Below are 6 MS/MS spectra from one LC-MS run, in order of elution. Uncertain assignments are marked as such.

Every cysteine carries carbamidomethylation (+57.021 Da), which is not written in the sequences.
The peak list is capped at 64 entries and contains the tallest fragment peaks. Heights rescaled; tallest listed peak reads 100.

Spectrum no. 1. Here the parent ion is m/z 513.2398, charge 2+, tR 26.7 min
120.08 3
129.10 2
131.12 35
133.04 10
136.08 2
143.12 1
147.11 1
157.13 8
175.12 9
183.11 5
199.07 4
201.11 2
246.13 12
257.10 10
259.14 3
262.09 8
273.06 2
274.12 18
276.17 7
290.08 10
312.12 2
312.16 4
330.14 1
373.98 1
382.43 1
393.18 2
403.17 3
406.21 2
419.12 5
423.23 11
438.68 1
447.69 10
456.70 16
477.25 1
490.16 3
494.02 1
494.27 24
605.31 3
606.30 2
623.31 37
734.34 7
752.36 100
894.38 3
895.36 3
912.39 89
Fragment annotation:
175.12 → y1 +R
276.17 → y2 +T
423.23 → y3 +F
494.27 → y4 +A
623.31 → y5 +E
312.16 → y5^2
752.36 → y6 +E
912.39 → y7 +C
456.70 → y7^2
274.12 → b2 +IC
403.17 → b3 +E
259.14 → y2-NH3
406.21 → y3-NH3
477.25 → y4-NH3
734.34 → y6-H2O
894.38 → y7-H2O
895.36 → y7-NH3
447.69 → y7-H2O^2
246.13 → a2
262.09 → int CE-CO
290.08 → int CE
490.16 → int CEEA
120.08 → Imm-F
133.04 → Imm-C(cam)
Call: ICEEAFTR
How sure: high

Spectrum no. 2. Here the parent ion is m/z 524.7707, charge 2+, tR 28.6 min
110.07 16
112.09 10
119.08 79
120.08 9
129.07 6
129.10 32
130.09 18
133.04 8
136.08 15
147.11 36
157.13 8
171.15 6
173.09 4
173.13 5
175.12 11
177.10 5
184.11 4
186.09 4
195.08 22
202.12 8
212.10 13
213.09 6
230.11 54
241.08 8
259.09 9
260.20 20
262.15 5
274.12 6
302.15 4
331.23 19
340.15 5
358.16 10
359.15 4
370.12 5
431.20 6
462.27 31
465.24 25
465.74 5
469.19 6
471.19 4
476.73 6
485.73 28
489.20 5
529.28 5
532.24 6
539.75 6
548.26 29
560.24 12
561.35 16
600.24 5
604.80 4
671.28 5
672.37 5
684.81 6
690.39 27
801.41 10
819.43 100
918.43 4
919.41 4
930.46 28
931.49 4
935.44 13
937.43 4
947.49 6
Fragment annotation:
147.11 → y1 +K
260.20 → y2 +L
331.23 → y3 +A
462.27 → y4 +M
561.35 → y5 +V
690.39 → y6 +E
819.43 → y7 +E
947.49 → y8 +Q
230.11 → b2 +TQ
359.15 → b3 +E
129.10 → y1-H2O
130.09 → y1-NH3
672.37 → y6-H2O
801.41 → y7-H2O
930.46 → y8-NH3
465.24 → y8-H2O^2
465.74 → y8-NH3^2
212.10 → b2-H2O
213.09 → b2-NH3
202.12 → a2
241.08 → int EE-H2O
259.09 → int EE
302.15 → int VMA
340.15 → int EEV-H2O
358.16 → int EEV
489.20 → int EEVM
Call: TQEEVMALK
How sure: high

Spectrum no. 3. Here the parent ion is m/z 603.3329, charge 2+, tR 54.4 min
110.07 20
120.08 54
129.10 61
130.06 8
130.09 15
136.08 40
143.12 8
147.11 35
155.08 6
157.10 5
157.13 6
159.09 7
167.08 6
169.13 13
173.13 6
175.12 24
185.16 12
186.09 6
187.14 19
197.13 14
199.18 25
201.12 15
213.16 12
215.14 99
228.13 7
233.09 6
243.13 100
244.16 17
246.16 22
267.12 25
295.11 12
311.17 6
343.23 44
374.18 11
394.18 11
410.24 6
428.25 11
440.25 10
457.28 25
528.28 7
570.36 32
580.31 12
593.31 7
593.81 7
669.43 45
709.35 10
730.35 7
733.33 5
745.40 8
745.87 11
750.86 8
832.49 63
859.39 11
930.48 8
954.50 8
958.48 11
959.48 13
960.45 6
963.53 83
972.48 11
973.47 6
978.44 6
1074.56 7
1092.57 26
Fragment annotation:
147.11 → y1 +K
343.23 → y3 +PV
457.28 → y4 +N
570.36 → y5 +L
669.43 → y6 +V
832.49 → y7 +Y
963.53 → y8 +M
1092.57 → y9 +E
243.13 → b2 +LE
374.18 → b3 +M
129.10 → y1-H2O
130.09 → y1-NH3
440.25 → y4-NH3
1074.56 → y9-H2O
215.14 → a2
169.13 → int PV-CO
185.16 → int VL-CO
197.13 → int PV
213.16 → int VL
228.13 → int LN
267.12 → int MY-CO
295.11 → int MY
311.17 → int NPV
394.18 → int MYV
136.08 → Imm-Y
Call: LEMYVLNPVK
How sure: high

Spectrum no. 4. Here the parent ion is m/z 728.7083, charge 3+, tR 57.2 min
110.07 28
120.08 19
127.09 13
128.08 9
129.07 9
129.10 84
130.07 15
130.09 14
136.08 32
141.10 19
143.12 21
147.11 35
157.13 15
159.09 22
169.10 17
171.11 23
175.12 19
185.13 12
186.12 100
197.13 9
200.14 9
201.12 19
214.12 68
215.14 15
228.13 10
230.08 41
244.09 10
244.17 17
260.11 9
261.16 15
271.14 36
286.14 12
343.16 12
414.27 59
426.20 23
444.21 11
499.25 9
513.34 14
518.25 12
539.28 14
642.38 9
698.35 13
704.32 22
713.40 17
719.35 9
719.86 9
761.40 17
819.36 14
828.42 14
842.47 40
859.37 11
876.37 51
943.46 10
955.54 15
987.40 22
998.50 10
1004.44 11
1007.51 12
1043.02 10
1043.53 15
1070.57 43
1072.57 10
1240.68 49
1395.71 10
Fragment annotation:
147.11 → y1 +K
244.17 → y2 +P
761.40 → y7
1395.71 → y12
698.35 → y12^2
828.42 → y14^2 +FI
1007.51 → y17^2 +EQT
1043.02 → y18^2 +A
171.11 → b2 +VA
129.10 → y1-H2O
130.09 → y1-NH3
998.50 → y17-H2O^2
143.12 → a2
120.08 → Imm-F
136.08 → Imm-Y
1043.53 → y18^2+i
Call: VAEQTFIKDDYLETISSPK
How sure: low
Other candidates: VAEQTFIKDDYLETLSSPK [low]
These differ only by I and L, which have the same mass.
Probable co-eluting peptide: DNLTLWTSDMQGDGEEQNK/3 at m/z 727.65, with b2 230.08, y2 261.16, b3 343.16, b4 444.21, y6 704.32, y8 876.37

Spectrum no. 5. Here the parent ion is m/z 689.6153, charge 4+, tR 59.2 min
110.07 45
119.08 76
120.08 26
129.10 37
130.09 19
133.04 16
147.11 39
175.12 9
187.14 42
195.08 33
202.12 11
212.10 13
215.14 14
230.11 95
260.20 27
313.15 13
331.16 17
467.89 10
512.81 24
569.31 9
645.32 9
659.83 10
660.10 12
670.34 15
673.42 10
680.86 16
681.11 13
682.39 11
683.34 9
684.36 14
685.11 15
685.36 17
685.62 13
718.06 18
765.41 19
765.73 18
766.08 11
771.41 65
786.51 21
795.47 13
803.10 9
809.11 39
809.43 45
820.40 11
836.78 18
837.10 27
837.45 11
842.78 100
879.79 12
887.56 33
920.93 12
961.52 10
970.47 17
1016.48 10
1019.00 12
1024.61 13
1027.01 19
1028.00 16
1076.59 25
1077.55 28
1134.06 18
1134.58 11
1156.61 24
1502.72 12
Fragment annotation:
147.11 → y1 +K
260.20 → y2 +L
187.14 → y3^2 +I
673.42 → y6 +SNV
786.51 → y7 +L
887.56 → y8 +T
1024.61 → y9 +H
512.81 → y9^2
1076.59 → y19^2
718.06 → y19^3
1156.61 → y20^2 +C
771.41 → y20^3
809.11 → y21^3 +L
842.78 → y22^3 +T
230.11 → b2 +TQ
331.16 → b3 +T
129.10 → y1-H2O
130.09 → y1-NH3
795.47 → y14-H2O^2
212.10 → b2-H2O
313.15 → b3-H2O
202.12 → a2
685.11 → p-H2O^4
685.36 → p-NH3^4
215.14 → int TL
110.07 → Imm-H
133.04 → Imm-C(cam)
685.62 → p-NH3^4+i
Call: TQTLCTESVQRNELAHTLSNVILK
How sure: fairly high

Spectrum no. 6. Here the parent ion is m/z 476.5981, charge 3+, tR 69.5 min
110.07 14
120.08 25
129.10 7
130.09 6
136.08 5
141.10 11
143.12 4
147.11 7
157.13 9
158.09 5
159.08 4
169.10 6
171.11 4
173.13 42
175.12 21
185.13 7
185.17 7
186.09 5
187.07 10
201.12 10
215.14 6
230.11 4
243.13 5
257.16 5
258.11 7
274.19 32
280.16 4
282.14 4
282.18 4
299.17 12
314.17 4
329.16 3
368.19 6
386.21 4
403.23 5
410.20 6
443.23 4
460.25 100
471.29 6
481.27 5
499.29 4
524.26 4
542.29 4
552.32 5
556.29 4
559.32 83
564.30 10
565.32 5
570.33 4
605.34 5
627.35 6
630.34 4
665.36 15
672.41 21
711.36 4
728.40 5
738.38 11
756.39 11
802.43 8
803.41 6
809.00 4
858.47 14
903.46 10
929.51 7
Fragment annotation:
175.12 → y1 +R
274.19 → y2 +V
403.23 → y3 +E
460.25 → y4 +G
559.32 → y5 +V
280.16 → y5^2
672.41 → y6 +I
858.47 → y8 +GE
929.51 → y9 +A
201.12 → b2 +SL
386.21 → b4 +QG
499.29 → b5 +L
570.33 → b6 +A
627.35 → b7 +G
756.39 → b8 +E
158.09 → y1-NH3
257.16 → y2-NH3
443.23 → y4-NH3
542.29 → y5-NH3
605.34 → y12-H2O^2
368.19 → b4-H2O
481.27 → b5-H2O
552.32 → b6-H2O
738.38 → b8-H2O
173.13 → a2
471.29 → a5
143.12 → int GL-CO
157.13 → int LA-CO
159.08 → int GE-CO
171.11 → int GL
185.13 → int LA
186.09 → int QG
187.07 → int GE
215.14 → int EI-CO
243.13 → int EI
258.11 → int AGE
299.17 → int LQG
Call: SLQGLAGEIVGEVR
How sure: high

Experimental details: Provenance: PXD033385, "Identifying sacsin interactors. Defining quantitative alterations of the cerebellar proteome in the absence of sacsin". Organisms in this study: Homo sapiens and Mus musculus. The sample: strain: C57BL/6; material: cerebellum; genotype: wild type; extract: whole tissue lysate (8 M urea); method: Orbitrap Exploris 480. The enzyme used for digestion was trypsin. Fragmentation used: HCD.